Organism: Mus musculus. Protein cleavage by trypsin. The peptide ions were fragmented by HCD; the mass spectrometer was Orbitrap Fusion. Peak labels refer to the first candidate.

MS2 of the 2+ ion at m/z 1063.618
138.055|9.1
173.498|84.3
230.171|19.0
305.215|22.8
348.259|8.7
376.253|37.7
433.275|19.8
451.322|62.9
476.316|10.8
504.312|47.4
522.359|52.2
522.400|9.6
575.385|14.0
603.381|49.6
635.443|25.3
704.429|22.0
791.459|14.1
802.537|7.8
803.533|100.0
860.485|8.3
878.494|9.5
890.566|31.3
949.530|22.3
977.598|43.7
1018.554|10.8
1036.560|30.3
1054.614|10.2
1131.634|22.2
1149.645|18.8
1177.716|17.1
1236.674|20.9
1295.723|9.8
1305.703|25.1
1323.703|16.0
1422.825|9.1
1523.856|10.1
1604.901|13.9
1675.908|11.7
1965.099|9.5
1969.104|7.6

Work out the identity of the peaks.
* 803.533 = y5
* 451.322 = y1
* 522.359 = y2
* 603.381 = b4
* 504.312 = b3
* 977.598 = y7
* 376.253 = b1
* 890.566 = y6
* 1036.560 = b9
* 635.443 = y3
* 1305.703 = b12-H2O
* 305.215 = tag ion
* 949.530 = b8
* 1131.634 = b10-H2O
* 704.429 = b5
* 1236.674 = b11
* 433.275 = b2
* 1149.645 = b10
* 1177.716 = y9
* 1323.703 = b12
* 791.459 = b6
* 575.385 = a4
* 1604.901 = b15
* 1018.554 = b9-H2O
* 476.316 = a3
* 1054.614 = prec-H2O++
* 1523.856 = y13
* 1295.723 = a12
* 878.494 = b7
* 1422.825 = y12
* 348.259 = a1
* 860.485 = b7-H2O

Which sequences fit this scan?
1) [TMTpro]-AGAVTSSASLSSPALAK[TMTpro]	almost certain, 99%

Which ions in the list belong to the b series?
b1, b2, b3, b4, b5, b6, b7, b8, b9, b10, b11, b12 and b15.

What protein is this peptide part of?
Treacle protein (Tcof1, O08784), residues 582 to 598.